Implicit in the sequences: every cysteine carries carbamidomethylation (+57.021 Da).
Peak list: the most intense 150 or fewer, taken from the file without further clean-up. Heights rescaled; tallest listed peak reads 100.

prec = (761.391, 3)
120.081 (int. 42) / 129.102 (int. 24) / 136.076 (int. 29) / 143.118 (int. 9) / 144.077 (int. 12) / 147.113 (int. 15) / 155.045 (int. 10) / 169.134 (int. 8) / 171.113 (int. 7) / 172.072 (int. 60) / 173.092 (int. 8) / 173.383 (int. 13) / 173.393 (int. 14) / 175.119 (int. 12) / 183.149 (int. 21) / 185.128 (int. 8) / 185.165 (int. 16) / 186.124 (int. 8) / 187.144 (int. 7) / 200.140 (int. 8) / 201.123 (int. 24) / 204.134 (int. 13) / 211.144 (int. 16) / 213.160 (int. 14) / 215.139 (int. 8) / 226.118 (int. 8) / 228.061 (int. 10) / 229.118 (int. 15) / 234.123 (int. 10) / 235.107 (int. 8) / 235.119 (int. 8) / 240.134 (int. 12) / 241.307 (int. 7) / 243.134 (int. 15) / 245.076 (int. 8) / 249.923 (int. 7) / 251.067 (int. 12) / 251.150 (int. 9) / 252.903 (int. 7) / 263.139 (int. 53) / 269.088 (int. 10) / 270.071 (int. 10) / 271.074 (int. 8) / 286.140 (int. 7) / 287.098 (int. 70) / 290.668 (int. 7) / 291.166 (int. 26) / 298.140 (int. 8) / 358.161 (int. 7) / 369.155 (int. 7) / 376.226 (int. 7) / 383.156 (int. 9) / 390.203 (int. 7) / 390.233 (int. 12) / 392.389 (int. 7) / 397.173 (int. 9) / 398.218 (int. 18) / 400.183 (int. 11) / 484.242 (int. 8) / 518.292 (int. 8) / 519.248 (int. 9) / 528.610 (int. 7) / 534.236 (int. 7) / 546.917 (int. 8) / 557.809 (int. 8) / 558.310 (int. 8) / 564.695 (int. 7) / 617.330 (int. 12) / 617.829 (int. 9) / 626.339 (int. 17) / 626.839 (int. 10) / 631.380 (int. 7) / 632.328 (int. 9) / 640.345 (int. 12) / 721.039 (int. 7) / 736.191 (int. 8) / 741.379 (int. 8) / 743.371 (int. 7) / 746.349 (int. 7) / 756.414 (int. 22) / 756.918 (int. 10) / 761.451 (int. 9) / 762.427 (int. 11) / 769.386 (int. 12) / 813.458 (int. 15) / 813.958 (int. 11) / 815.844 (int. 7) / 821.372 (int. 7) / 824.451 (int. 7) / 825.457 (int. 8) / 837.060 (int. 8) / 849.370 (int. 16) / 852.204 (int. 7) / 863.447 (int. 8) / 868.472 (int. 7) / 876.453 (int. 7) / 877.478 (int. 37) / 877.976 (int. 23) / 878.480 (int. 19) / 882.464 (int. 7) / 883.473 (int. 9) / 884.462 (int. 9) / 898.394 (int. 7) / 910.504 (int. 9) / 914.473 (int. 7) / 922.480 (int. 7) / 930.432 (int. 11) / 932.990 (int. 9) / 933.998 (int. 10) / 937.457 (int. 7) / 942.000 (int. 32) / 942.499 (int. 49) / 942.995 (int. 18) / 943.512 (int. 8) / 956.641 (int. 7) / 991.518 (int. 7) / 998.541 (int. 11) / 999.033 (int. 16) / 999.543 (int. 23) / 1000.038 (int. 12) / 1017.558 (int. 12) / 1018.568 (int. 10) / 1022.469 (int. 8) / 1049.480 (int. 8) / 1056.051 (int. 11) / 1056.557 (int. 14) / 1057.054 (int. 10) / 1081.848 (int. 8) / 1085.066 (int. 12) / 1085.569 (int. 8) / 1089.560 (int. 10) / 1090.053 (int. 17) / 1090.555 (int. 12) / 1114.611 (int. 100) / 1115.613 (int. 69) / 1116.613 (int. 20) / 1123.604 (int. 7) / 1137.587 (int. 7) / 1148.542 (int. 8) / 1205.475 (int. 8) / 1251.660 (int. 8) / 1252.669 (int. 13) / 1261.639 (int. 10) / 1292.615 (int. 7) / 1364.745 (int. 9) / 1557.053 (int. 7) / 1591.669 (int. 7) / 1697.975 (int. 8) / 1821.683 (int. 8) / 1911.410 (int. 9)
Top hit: NGDLEEIFLHPGE[Methyl]SVIQVSGK
ID confidence: fairly confident, 85%
PTMs: methylation on E13; Elemental formula: C101H160N26O34; Monoisotopic mass: 2281.1590 Da; Cleavages seen: 15 of 20; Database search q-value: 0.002; Stretches of unproven order: N1-G2, E6-I7, G12-V15
What each peak is: y1+ (147.113); y2+ (204.134); y3+ (291.166); y4+ (390.233); y5+ (518.292); y6+ (631.380); y10+ (1017.558); y11+ (1114.611); y11++ (557.809); y12+ (1251.660); y12++ (626.339); y13+ (1364.745); y14++ (756.414); y16++ (877.478); y17++ (942.000); y18++ (998.541); y19++ (1056.051); b2+ (172.072); b3+ (287.098); b4+ (400.183); y1-H2O+ (129.102); y2-H2O+ (186.124); y10-H2O+ (999.543); y12-H2O++ (617.330); y16-H2O++ (868.472); y17-H2O++ (932.990); b2-NH3+ (155.045); b3-H2O+ (269.088); b3-NH3+ (270.071); b4-NH3+ (383.156); a2+ (144.077); VI-CO internal (185.165); DL-CO internal (201.123); VI internal (213.160); LE-CO internal (215.139); DL internal (229.118); HP internal (235.119); LE internal (243.134); LH internal (251.150); GDL internal (286.140); PGE[Methyl] internal (298.140); DLE internal (358.161); EIF internal (390.203); FLH internal (398.218); PGE[Methyl]SV internal (484.242); EEIF internal (519.248); immonium F (120.081); y11++ iso1 (558.310); y12-H2O++ iso1 (617.829); y12++ iso1 (626.839); y14++ iso1 (756.918); y16++ iso1 (877.976); y16++ iso2 (878.480); y17++ iso1 (942.499); y17++ iso2 (942.995); y10+ iso1 (1018.568); y19++ iso1 (1056.557); y19++ iso2 (1057.054); y11+ iso1 (1115.613); y11+ iso2 (1116.613)

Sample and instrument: The proteins underwent trypsin digestion. Acquisition: HCD on Orbitrap Fusion.